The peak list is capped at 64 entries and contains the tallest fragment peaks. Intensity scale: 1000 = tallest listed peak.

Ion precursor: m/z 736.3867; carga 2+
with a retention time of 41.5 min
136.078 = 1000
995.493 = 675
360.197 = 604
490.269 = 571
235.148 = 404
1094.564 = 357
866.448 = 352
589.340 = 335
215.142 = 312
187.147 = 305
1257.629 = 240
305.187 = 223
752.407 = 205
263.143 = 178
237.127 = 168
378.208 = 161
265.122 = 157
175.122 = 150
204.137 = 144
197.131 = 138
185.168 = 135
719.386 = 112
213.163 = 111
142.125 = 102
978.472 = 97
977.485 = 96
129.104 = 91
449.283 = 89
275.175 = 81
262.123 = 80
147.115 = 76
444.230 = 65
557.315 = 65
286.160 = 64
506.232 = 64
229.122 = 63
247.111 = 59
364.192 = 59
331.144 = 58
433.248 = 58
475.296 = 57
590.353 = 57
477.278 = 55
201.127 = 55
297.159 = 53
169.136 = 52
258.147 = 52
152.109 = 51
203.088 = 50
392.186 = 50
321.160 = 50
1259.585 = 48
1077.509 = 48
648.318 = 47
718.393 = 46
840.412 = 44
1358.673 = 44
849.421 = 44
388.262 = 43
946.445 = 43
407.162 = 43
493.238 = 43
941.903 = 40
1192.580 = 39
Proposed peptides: {"LTYVENYVGQTGK": 0.99}
Modifications: none | Mass error: +15.9 ppm | Protein: Fe-S cluster assembly protein SufD (sufD, A0A1D2LDN5) | Location: 198-210 | Neutral mass: 1470.759 Da
Assigned peaks: 129.104: y1-H2O; 136.078: imm Y; 147.115: y1; 187.147: a2; 197.131: b2-H2O; 201.127: VE-CO internal; 204.137: y2; 215.142: b2; 229.122: VE internal; 235.148: YV-CO internal; 237.127: TY-CO internal; 247.111: TY-H2O internal; 263.143: YV internal; 265.122: TY internal; 305.187: y3; 360.197: b3-H2O; 364.192: TYV internal; 378.208: b3; 392.186: YVE internal; 407.162: ENY internal; 433.248: y4; 449.283: a4; 477.278: b4; 490.269: y5; 493.238: TYVE internal; 506.232: YVEN internal; 589.340: y6; 752.407: y7; 849.421: y8-NH3; 866.448: y8; 977.485: y9-H2O; 978.472: y9-NH3; 995.493: y9; 1094.564: y10; 1257.629: y11; 1358.673: y12

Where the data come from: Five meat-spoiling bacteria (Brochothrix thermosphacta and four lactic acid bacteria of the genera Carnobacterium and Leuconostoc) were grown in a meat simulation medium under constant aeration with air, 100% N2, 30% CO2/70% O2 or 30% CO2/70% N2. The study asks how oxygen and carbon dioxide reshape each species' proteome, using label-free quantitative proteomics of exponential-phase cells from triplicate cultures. Experimental condition: material: bacterial cells; medium: meat simulation medium; time: exponential growth phase. The digestion used trypsin. The mass spectrometer used was Q Exactive HF-X, with HCD as the fragmentation method.